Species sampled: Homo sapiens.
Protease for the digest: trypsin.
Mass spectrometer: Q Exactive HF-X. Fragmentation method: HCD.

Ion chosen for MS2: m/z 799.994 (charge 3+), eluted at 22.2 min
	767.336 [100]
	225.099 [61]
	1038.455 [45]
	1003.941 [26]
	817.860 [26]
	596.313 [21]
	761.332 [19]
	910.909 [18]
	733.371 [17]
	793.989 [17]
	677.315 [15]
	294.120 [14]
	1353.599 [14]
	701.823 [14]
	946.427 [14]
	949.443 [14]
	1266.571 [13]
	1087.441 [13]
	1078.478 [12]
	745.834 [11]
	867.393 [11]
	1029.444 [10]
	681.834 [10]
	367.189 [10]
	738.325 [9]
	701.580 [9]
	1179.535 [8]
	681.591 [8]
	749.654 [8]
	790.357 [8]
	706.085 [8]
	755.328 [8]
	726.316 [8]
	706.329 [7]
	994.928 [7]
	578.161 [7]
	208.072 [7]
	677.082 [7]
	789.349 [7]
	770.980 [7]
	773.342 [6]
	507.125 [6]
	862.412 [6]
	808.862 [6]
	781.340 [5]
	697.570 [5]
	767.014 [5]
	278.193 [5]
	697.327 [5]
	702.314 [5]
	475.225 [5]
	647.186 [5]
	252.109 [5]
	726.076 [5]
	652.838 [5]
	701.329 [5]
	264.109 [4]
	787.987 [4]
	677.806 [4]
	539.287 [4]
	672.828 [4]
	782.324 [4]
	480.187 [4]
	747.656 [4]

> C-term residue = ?
Arginine, i.e. R.

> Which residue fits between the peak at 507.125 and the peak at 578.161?
The residue matching the gap of 71.036 is alanine (A), residue mass 71.037.

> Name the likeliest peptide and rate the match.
{"SHS(ph)DASVGSHSSTESEHGSSSPR(+6)": "firm, 99%"}

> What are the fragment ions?
b2: 225.10
y2: 278.19
b3-H3PO4: 294.12
y7 2+: 367.19
y9 2+: 475.23
b5-H3PO4: 480.19
b4: 507.13
y5: 539.29
b5: 578.16
y6: 596.31
b6-H2O: 647.19
y7: 733.37
y14 2+: 745.83
p-H3PO4 3+: 767.34
y22 3+: 770.98
y15 2+: 789.35
p-H2O 3+: 793.99
y16-H2O 2+: 808.86
y16 2+: 817.86
y8: 862.41
y17 2+: 867.39
y18 2+: 910.91
y19 2+: 946.43
y9: 949.44
y20-H2O 2+: 994.93
y20 2+: 1003.94
y21-H3PO4 2+: 1038.46
y10: 1078.48
y21 2+: 1087.44
y11: 1179.54
y12: 1266.57
y13: 1353.60